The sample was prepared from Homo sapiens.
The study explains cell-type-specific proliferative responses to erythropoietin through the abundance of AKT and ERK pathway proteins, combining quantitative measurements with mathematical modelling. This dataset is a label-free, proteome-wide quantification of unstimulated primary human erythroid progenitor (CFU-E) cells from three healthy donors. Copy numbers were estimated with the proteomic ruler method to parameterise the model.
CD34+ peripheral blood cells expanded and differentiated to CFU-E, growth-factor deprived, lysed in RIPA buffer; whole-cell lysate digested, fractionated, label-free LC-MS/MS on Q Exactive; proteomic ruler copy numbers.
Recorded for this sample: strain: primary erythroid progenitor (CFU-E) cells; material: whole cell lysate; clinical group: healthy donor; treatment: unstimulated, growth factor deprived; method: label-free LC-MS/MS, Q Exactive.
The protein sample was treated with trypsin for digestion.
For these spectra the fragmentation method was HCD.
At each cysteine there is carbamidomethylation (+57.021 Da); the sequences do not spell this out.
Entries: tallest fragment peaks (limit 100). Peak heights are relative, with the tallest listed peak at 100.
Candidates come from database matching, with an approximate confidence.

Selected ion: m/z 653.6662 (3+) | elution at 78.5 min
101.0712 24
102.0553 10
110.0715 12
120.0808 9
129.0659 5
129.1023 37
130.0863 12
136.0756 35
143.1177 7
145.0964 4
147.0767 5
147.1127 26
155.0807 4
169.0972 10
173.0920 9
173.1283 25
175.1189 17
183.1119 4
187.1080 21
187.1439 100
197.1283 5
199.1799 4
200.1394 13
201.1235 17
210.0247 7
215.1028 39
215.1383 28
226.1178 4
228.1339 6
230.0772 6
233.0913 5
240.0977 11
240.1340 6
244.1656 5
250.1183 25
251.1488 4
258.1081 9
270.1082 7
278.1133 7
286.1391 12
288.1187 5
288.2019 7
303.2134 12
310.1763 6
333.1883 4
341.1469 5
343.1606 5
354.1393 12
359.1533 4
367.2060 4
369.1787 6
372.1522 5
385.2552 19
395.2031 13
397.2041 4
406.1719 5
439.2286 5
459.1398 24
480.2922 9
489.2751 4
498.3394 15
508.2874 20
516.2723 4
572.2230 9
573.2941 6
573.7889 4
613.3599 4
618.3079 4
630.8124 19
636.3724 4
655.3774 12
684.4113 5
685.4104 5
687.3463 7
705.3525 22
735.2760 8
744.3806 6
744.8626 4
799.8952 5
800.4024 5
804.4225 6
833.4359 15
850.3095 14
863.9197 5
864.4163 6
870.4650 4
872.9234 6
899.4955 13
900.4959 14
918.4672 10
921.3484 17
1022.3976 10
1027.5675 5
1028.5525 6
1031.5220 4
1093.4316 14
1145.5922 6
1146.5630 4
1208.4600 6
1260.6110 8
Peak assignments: y1 +K (147.1127), y2 +R (303.2134), y4 +AD (489.2751), y6 +SE (705.3525), y7 +V (804.4225), y8 +N (918.4672), y9^2+ +L (516.2723), y10 +N (1145.5922), y10^2+ (573.2941), y11 +N(deam) (1260.6110), y11^2+ (630.8124), y12^2+ +I (687.3463), y13^2+ +N (744.3806), y15^2+ +EQ (872.9234), b2 +TI (215.1383), y1-18 (129.1023), y1-17 (130.0863), y14-17^2+ (799.8952), y15-18^2+ (863.9197), y15-17^2+ (864.4163), b2-18 (197.1283), a2 (187.1439), int(SEA-18) (270.1082), int(SEA) (288.1187), int(NIN(deam)) (343.1606), int(EQN-18) (354.1393), int(EQN) (372.1522), immonium Q (101.0712), immonium E (102.0553), y14-17^2+ iso1 (800.4024)
Possible sequences:
1. TIEQNIN(deam)NLNVSEADRK (confidence 0.85)
2. TIEQNINN(deam)LNVSEADRK (confidence 0.15)
Same sequence; the site is what is uncertain.
Formula: C80H135N25O32; Monoisotopic mass: 1957.9705 Da; Precursor mass error: +3.2 ppm; Matched intensity: 38%; Species: Homo sapiens